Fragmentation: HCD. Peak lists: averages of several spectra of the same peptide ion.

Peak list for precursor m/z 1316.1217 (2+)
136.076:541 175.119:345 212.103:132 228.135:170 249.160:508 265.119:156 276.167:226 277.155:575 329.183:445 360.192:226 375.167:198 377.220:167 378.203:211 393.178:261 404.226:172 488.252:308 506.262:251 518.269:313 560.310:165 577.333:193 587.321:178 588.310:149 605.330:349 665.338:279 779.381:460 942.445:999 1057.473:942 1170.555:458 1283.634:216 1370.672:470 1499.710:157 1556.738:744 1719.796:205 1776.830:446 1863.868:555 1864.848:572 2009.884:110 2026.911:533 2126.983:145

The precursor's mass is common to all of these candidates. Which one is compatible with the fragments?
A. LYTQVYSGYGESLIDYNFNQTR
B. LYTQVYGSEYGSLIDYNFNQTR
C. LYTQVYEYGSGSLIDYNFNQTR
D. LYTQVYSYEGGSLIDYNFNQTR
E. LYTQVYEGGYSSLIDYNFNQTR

The answer is LYTQVYSGYGESLIDYNFNQTR, option A.

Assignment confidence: near certain
Fragment ions: 175.119 -> y1 | 276.167 -> y2 | 404.226 -> y3 | 518.269 -> y4 | 665.338 -> y5 | 779.381 -> y6 | 942.445 -> y7 | 1057.473 -> y8 | 1170.555 -> y9 | 1283.634 -> y10 | 1370.672 -> y11 | 1499.710 -> y12 | 1556.738 -> y13 | 1719.796 -> y14 | 1776.830 -> y15 | 1863.868 -> y16 | 2026.911 -> y17 | 277.155 -> b2 | 378.203 -> b3 | 506.262 -> b4 | 605.330 -> b5 | 2009.884 -> y17-NH3 | 360.192 -> b3-H2O | 488.252 -> b4-H2O | 587.321 -> b5-H2O | 249.160 -> a2 | 577.333 -> a5 | 228.135 -> int(QV) | 265.119 -> int(YT) | 329.183 -> int(TQV) | 375.167 -> int(YTQ-H2O) | 393.178 -> int(YTQ) | 136.076 -> imm Y | 1864.848 -> y16 isotope